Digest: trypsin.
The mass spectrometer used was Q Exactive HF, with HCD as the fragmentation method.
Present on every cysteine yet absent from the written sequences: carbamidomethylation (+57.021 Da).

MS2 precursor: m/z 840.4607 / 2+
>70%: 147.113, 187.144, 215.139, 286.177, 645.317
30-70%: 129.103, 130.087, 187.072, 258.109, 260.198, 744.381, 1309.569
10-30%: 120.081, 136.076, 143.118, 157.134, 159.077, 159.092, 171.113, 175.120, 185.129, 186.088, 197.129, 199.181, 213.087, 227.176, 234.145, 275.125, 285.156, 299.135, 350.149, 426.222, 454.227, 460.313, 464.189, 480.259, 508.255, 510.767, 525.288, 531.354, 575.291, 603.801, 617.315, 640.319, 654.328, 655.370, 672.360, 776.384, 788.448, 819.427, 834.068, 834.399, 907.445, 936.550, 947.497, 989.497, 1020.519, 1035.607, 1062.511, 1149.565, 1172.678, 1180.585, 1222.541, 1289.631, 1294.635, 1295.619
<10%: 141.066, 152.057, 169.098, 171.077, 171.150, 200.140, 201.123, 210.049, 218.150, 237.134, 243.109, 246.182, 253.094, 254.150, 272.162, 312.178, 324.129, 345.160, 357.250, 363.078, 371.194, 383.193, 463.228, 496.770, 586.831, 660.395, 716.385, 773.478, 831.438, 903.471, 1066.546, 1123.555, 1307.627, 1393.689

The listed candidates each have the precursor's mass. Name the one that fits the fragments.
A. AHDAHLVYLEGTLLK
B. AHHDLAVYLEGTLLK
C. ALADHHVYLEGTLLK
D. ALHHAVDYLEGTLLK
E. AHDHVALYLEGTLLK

C fits best.

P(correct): 0.99
Marked peaks:
* 147.113 = y1 +K
* 260.198 = y2 +L
* 531.354 = y5 +GTL
* 660.395 = y6 +E
* 773.478 = y7 +L
* 936.550 = y8 +Y
* 1035.607 = y9 +V
* 1172.678 = y10 +H
* 586.831 = y10^2
* 655.370 = y11^2 +H
* 185.129 = b2 +AL
* 371.194 = b4 +AD
* 508.255 = b5 +H
* 645.317 = b6 +H
* 744.381 = b7 +V
* 907.445 = b8 +Y
* 454.227 = b8^2
* 1020.519 = b9 +L
* 510.767 = b9^2
* 1149.565 = b10 +E
* 575.291 = b10^2
* 603.801 = b11^2 +G
* 1307.627 = b12 +T
* 654.328 = b12^2
* 129.103 = y1-H2O
* 130.087 = y1-NH3
* 1289.631 = b12-H2O
* 157.134 = a2
* 480.259 = a5
* 617.315 = a6
* 716.385 = a7
* 254.150 = internal-GTL-H2O
* 272.162 = internal-GTL
* 324.129 = internal-ADH
* 136.076 = immonium Y